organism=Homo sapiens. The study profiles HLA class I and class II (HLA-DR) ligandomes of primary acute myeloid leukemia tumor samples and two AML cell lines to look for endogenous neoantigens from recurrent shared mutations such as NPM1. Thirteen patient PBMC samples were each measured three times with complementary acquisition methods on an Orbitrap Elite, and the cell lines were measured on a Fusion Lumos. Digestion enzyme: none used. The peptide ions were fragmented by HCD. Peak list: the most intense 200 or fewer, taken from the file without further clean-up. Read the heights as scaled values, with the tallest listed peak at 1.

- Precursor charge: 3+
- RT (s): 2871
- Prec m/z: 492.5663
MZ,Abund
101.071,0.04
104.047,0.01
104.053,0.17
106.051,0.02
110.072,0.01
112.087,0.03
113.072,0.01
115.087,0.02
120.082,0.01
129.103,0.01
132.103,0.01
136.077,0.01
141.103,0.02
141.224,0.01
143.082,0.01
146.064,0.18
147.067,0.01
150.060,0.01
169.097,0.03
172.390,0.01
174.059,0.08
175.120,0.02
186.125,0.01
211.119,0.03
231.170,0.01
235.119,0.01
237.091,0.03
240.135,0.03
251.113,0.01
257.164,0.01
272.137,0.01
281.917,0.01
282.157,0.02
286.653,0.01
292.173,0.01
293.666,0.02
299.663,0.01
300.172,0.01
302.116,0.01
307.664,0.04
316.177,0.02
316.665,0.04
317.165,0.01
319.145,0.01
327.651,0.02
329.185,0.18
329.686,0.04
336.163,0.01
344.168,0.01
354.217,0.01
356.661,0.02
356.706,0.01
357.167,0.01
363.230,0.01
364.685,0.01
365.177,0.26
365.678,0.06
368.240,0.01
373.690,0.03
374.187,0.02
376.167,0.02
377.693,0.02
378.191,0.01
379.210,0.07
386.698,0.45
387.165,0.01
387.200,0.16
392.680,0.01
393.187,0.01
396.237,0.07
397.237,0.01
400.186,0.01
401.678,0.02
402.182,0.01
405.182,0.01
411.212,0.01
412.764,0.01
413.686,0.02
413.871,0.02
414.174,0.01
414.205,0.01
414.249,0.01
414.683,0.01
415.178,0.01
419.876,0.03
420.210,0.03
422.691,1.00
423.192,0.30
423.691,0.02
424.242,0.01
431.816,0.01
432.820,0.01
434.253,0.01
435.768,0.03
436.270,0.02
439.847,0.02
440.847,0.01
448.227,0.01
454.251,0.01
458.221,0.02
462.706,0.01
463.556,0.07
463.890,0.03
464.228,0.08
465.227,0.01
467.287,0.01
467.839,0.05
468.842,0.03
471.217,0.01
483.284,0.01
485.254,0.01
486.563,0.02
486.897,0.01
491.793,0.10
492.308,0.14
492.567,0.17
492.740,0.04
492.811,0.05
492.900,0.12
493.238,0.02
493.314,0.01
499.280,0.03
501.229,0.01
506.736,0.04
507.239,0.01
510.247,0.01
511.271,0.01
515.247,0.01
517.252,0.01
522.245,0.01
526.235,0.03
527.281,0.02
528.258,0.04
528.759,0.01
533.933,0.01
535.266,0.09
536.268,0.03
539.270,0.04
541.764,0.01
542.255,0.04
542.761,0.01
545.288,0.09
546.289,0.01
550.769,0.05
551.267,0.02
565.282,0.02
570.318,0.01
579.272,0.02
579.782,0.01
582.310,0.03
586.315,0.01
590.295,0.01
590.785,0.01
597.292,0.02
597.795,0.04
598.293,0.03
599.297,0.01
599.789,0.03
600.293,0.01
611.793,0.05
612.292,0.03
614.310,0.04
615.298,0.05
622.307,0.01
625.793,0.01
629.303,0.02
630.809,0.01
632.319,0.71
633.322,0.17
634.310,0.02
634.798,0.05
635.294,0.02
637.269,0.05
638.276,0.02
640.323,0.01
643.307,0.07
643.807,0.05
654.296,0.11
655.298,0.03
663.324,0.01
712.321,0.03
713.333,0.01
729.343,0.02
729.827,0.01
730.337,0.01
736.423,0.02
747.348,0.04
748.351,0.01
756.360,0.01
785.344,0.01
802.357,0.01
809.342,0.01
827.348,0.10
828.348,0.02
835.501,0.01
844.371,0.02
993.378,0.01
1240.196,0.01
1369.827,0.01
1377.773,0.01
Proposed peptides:
1. [Acetyl]-MQRRDDPAARMS (99%)
Modified residues: acetylation on the N-terminus; Formula: C57H98N22O20S2; Precursor error: +0.1 ppm; Explained intensity: 58%; Bond coverage: 11 of 11; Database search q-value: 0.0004; Protein match: KH domain-containing, RNA-binding, signal transduction-associated protein 1 (KHDRBS1, Q07666); Protein's organism: Homo sapiens; Order taken from the database: none
Labelled peaks: 101.071 Imm-Q, 104.053 Imm-M, 106.051 y1, 112.087 Imm-R-NH3, 115.087 int AA-CO, 141.103 int PA-CO, 143.082 int AA, 146.064 a1, 147.067 a1 M+1, 169.097 int PA, 174.059 b1, 237.091 y2, 240.135 int PAA, 272.137 int RD, 302.116 b2, 307.664 b4++, 316.665 y6++, 317.165 y6++ M+1, 356.661 b5-NH3++, 365.177 b5++, 365.678 b5++ M+1, 376.167 y3-NH3, 387.165 int RDD, 393.187 y3, 396.237 int PAAR, 397.237 int PAAR M+1, 413.686 b6-H2O++, 414.174 b6-NH3++, 422.691 b6++, 423.192 b6++ M+1, 423.691 b6++ M+2, 458.221 b3, 462.706 b7-NH3++, 464.228 y4, 471.217 b7++, 486.563 parent-H2O+++, 486.897 parent-H2O+++ M+1, 492.567 parent+++, 492.900 parent+++ M+1, 493.238 parent+++ M+2, 501.229 y9-NH3++, 506.736 b8++, 507.239 b8++ M+1, 517.252 y5-H2O, 535.266 y5, 536.268 y5 M+1, 542.255 b9++, 542.761 b9++ M+1, 579.272 y10-NH3++, 597.292 b4-NH3, 611.793 b10-NH3++, 612.292 b10-NH3++ M+1, 615.298 y6-NH3, 632.319 y6, 633.322 y6 M+1, 643.307 y11-NH3++, 643.807 y11-NH3++ M+1, 712.321 b5-NH3, 729.343 b5, 747.348 y7, 748.351 y7 M+1, 827.348 b6-NH3, 828.348 b6-NH3 M+1, 844.371 b6